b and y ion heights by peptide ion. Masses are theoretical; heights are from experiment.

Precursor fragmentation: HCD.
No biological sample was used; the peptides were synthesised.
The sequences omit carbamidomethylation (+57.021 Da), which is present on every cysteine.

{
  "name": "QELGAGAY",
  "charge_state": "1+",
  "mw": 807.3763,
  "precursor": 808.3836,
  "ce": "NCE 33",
  "data": [[182.081, 31, "y1"], [253.118, 9, "y2"], [258.108, 100, "b2"], [310.140, 17, "y3"], [371.193, 21, "b3"], [428.214, 17, "b4"], [438.198, 12, "y5"], [499.251, 15, "b5"], [551.282, 25, "y6"]]
}

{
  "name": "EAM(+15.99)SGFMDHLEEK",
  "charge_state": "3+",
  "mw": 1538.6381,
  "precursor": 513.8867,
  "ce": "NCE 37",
  "data": [[147.113, 85, "y1"], [201.087, 18, "b2"], [276.155, 84, "y2"], [328.174, 32, "y5^2"], [348.122, 9, "b3"], [385.688, 24, "y6^2"], [405.198, 40, "y3"], [451.208, 57, "y7^2"], [518.282, 78, "y4"], [524.742, 52, "y8^2"], [553.253, 49, "y9^2"], [596.769, 39, "y10^2"], [639.244, 2, "b6"], [655.341, 87, "y5"], [770.368, 100, "y6"], [901.408, 91, "y7"], [1048.477, 12, "y8"], [1105.498, 17, "y9"], [1192.530, 11, "y10"]]
}

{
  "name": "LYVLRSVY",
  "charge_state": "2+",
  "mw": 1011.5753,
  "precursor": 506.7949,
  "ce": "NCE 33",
  "data": [[182.081, 15, "y1"], [277.155, 23, "b2"], [281.150, 1, "y2"], [376.223, 2, "b3"], [524.283, 8, "y4"], [637.367, 38, "y5"], [645.408, 2, "b5"], [732.440, 5, "b6"], [736.435, 100, "y6"], [831.509, 5, "b7"], [899.499, 28, "y7"]]
}

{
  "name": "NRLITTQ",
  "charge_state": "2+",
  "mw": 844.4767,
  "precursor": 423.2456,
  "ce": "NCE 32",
  "data": [[147.076, 100, "y1"], [248.124, 31, "y2"], [249.163, 32, "b4^2"], [271.151, 22, "b2"], [384.235, 32, "b3"], [497.319, 56, "b4"], [598.367, 27, "b5"], [699.415, 25, "b6"]]
}

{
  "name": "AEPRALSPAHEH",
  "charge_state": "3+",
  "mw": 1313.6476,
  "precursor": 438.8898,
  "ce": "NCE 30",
  "data": [[156.077, 29, "y1"], [201.087, 28, "b2"], [211.593, 3, "y3^2"], [285.119, 13, "y2"], [295.638, 25, "y5^2"], [339.154, 8, "y6^2"], [422.178, 12, "y3"], [493.215, 11, "y4"], [557.791, 100, "y10^2"], [590.268, 18, "y5"], [622.313, 4, "y11^2"], [638.362, 10, "b6"], [677.300, 9, "y6"], [725.394, 14, "b7"]]
}

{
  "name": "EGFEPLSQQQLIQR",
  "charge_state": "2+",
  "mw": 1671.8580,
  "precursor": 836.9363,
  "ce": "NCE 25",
  "data": [[175.119, 6, "y1"], [187.071, 8, "b2"], [303.178, 20, "y2"], [334.140, 11, "b3"], [416.262, 14, "y3"], [463.182, 18, "b4"], [529.346, 10, "y4"], [605.849, 100, "y10^2"], [657.404, 5, "y5"], [670.370, 10, "y11^2"], [760.351, 4, "b7"], [772.415, 8, "y13^2"], [785.463, 15, "y6"], [888.410, 4, "b8"], [913.521, 14, "y7"], [1000.553, 28, "y8"], [1113.637, 6, "y9"], [1210.690, 69, "y10"], [1339.733, 4, "y11"]]
}

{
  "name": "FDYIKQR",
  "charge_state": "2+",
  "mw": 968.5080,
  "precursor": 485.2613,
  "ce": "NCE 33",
  "data": [[175.119, 32, "y1"], [263.103, 40, "b2"], [272.682, 6, "y4^2"], [303.178, 24, "y2"], [354.214, 38, "y5^2"], [411.727, 34, "y6^2"], [426.166, 17, "b3"], [431.272, 100, "y3"], [544.357, 69, "y4"], [707.420, 73, "y5"], [795.404, 2, "b6"], [822.447, 59, "y6"]]
}